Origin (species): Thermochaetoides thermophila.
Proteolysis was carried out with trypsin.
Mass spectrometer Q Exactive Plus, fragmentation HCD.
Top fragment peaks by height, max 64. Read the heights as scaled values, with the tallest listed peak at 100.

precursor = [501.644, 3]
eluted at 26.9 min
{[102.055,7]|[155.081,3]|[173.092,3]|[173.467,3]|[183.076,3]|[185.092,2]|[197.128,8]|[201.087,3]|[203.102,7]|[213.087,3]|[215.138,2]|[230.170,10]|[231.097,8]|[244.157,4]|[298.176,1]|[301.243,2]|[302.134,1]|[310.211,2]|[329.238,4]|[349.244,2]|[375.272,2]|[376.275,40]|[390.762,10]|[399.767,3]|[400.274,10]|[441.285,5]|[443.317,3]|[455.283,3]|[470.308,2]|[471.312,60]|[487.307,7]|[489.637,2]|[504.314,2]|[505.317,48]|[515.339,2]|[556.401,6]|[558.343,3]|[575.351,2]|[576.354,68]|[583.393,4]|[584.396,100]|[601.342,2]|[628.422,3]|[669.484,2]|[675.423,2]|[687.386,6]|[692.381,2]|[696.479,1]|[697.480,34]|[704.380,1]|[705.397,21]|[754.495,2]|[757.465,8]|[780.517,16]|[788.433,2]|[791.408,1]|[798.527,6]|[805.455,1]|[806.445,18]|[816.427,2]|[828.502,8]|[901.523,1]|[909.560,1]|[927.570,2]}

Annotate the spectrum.
376.275  y1
505.317  y2
576.354  y3
705.397  y4
806.445  y5
329.238  b1
400.274  b2
471.312  b3
584.396  b4
697.480  b5
798.527  b6
927.570  b7
487.307  y2-H2O
244.157  y2-H2O²⁺
558.343  y3-H2O
687.386  y4-H2O
788.433  y5-H2O
901.523  y6-H2O
780.517  b6-H2O
909.560  b7-H2O
301.243  a1
443.317  a3
556.401  a4
669.484  a5
173.092  internal EA-CO
183.076  internal EA-H2O
197.128  internal LT-H2O
201.087  internal EA
203.102  internal TE-CO
213.087  internal TE-H2O
215.138  internal LT
231.097  internal TE
302.134  internal TEA
102.055  E immonium
230.170  cleaved tag

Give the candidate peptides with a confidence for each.
[+229.1629]-VAAILTEAEK[+229.1629]
Certainty: confident
Lower-ranked matches: none

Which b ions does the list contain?
b1, b2, b3, b4, b5, b6 and b7.

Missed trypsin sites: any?
No.